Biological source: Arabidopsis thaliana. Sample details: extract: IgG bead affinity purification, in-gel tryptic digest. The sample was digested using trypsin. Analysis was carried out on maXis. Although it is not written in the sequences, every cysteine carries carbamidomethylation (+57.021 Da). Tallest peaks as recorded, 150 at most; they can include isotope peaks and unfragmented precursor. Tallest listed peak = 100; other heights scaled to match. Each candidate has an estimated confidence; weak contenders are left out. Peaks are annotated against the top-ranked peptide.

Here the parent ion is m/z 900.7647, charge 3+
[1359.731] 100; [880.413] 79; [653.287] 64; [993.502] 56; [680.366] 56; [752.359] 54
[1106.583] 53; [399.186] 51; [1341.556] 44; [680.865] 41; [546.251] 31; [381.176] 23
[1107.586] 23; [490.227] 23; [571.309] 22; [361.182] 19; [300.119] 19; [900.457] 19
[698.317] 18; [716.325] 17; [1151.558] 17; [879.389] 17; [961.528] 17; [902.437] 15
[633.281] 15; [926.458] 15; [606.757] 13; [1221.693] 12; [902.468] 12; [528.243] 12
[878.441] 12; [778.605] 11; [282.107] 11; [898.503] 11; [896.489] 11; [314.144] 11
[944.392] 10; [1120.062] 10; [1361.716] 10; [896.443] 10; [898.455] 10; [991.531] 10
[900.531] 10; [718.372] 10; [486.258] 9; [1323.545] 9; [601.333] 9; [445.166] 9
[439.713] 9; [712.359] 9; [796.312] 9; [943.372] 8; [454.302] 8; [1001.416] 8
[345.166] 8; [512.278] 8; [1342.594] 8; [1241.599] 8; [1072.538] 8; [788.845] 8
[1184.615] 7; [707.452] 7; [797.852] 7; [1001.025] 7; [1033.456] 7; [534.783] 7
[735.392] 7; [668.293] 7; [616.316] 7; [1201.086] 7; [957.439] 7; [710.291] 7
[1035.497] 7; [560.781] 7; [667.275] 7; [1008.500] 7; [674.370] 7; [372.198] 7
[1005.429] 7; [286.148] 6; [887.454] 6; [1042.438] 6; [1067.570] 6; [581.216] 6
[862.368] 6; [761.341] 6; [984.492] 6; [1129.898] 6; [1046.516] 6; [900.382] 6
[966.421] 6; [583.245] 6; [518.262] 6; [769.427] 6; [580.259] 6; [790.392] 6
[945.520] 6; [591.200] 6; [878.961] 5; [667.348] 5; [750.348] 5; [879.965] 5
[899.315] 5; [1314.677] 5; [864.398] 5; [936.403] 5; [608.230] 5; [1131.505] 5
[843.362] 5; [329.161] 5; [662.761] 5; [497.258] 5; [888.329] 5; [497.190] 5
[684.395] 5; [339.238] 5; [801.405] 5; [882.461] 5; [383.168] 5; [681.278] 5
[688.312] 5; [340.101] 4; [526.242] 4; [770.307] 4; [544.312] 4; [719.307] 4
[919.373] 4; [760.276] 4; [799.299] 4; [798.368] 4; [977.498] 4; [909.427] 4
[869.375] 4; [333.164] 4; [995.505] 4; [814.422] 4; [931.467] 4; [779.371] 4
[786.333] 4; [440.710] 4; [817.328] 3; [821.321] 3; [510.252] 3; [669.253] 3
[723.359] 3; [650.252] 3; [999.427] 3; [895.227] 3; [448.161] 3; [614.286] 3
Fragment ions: 282.107 is b2-H2O, 286.148 is y2-H2O, 300.119 is b2, 361.182 is y3, 381.176 is b3-H2O, 399.186 is b3, 440.710 is y7++, 445.166 is internal SDNQ, 454.302 is internal VLIQ, 490.227 is y4, 497.258 is y8++, 518.262 is a4, 528.243 is b4-H2O, 546.251 is b4, 633.281 is b5, 653.287 is y5, 680.366 is y12++, 680.865 is y12++ isotope, 716.325 is b6-H2O, 735.392 is y13-H2O++, 752.359 is y6, 801.405 is y14++, 879.389 is b7-H2O, 880.413 is y7, 902.437 is y16++, 966.421 is b8-H2O, 993.502 is y8, 1106.583 is y9, 1107.586 is y9 isotope, 1151.558 is y20++, 1201.086 is y21++, 1323.545 is b11-H2O, 1341.556 is b11, 1359.731 is y12
Proposed peptides:
1) [Acetyl]-EQVFSTYSDNQPGVLIQVYEGER [likely]
Measured neutral mass: 2699.272 Da